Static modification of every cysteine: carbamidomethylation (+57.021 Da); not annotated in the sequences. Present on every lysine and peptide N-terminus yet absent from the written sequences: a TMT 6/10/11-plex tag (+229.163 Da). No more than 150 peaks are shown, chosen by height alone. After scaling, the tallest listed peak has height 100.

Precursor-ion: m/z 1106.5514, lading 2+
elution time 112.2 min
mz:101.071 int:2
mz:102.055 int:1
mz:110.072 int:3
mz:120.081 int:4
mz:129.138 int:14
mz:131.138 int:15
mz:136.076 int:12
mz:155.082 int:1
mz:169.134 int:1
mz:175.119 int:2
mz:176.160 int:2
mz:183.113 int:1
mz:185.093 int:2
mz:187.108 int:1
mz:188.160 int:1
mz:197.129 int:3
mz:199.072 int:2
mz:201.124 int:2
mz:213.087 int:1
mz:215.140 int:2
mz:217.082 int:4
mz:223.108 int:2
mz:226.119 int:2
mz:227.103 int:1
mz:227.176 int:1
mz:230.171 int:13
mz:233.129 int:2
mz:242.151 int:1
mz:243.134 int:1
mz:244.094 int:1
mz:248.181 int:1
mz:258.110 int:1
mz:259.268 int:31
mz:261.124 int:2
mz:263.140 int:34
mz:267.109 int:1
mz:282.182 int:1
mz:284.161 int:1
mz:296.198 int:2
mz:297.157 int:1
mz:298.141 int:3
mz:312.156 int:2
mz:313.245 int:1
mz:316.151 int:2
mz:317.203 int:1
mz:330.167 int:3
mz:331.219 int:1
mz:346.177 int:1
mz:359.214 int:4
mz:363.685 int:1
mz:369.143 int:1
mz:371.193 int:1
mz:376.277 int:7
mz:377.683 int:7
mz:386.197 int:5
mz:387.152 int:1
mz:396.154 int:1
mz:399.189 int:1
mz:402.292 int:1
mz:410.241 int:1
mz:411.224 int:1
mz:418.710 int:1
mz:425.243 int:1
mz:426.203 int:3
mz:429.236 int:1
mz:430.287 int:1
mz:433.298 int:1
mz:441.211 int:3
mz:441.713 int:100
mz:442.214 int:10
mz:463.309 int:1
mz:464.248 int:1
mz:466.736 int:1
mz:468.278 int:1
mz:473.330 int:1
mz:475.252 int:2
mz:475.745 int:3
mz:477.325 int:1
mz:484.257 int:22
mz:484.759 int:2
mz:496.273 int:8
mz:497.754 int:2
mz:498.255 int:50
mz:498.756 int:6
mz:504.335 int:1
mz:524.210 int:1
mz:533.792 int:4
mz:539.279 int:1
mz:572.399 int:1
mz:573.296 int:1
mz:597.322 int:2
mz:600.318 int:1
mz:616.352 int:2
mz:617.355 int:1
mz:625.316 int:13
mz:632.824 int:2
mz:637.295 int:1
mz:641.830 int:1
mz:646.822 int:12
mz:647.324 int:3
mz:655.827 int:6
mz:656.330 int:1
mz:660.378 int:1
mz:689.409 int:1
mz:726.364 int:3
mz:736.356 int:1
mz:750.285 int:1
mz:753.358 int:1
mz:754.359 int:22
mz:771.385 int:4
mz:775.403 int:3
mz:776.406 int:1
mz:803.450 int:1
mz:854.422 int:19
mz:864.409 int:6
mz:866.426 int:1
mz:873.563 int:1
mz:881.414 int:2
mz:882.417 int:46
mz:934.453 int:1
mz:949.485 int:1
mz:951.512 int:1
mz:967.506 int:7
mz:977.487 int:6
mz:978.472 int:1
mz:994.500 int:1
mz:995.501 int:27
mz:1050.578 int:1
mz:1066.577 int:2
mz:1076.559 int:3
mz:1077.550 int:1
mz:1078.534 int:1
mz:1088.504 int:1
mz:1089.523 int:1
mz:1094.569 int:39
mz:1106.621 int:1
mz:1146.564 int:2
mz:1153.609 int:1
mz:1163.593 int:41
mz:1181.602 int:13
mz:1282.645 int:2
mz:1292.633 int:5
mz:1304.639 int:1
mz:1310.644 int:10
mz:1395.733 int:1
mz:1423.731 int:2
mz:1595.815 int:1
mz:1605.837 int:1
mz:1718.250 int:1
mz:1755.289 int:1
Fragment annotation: 101.071: imm Q | 102.055: imm E | 110.072: imm H | 120.081: imm F | 129.138: reporter ion | 131.138: reporter ion | 136.076: imm Y | 183.113: int LS-H2O | 187.108: int VS | 199.072: int SE-H2O | 201.124: int LS | 215.140: int EI-CO | 217.082: int SE | 227.176: int IL | 230.171: intact tag | 233.129: int YP-CO | 242.151: int QI | 243.134: int EI | 258.110: int EQ | 261.124: int YP | 263.140: y2 | 267.109: int HE | 298.141: int VSE-H2O | 312.156: int SEI-H2O | 316.151: int VSE | 330.167: int SEI | 331.219: a1 | 359.214: b1 | 369.143: int EEQ-H2O | 371.193: int EQI | 387.152: int EEQ | 396.154: int HEE | 426.203: y3 | 429.236: int IVSE | 468.278: a2 | 496.273: b2 | 524.210: int HEEQ | 597.322: a3 | 625.316: b3 | 646.822: b9-H2O^2 | 647.324: b9-H2O^2+i | 655.827: b9^2 | 656.330: b9^2+i | 726.364: a4 | 754.359: b4 | 854.422: a5 | 864.409: b5-H2O | 882.417: b5 | 967.506: a6 | 977.487: b6-H2O | 978.472: b6-NH3 | 995.501: b6 | 1066.577: a7 | 1076.559: b7-H2O | 1077.550: b7-NH3 | 1094.569: b7 | 1153.609: a8 | 1163.593: b8-H2O | 1181.602: b8 | 1282.645: a9 | 1292.633: b9-H2O | 1310.644: b9 | 1395.733: a10 | 1423.731: b10 | 1605.837: b12-H2O
Possible peptides: {"EHEEQIVSEILSYYPF": "almost certain, 99%"}
PTMs: only the fixed ones; Elemental formula: C100[13C]4H151N20[15N]O32; Calculated mass: 2211.0939 Da; Explained intensity: 57%; Bond coverage: 12 of 15; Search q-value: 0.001; Species: Bacillus subtilis; Observed mass: 2211.088 Da; Termini: one end was not made by the enzyme; Order not fixed by the main ion series: L11-Y13, P15-F16

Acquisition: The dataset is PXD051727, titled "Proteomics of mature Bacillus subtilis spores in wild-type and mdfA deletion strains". The sample is from Bacillus subtilis PY79. The study asks how metabolic differentiation during sporulation, which depends on the mdfA (yjbA) gene, affects the proteome of mature Bacillus subtilis spores. Wild-type and mdfA deletion spores were labelled with two TMT10plex tags (129C and 130N), combined, and split into eight high-pH reversed-phase fractions. Recorded for this sample: strain: PY79; material: mature spores; extract: high pH reversed-phase peptide fraction; fraction: 3. For digestion, trypsin was used. Source instrument: Orbitrap Fusion.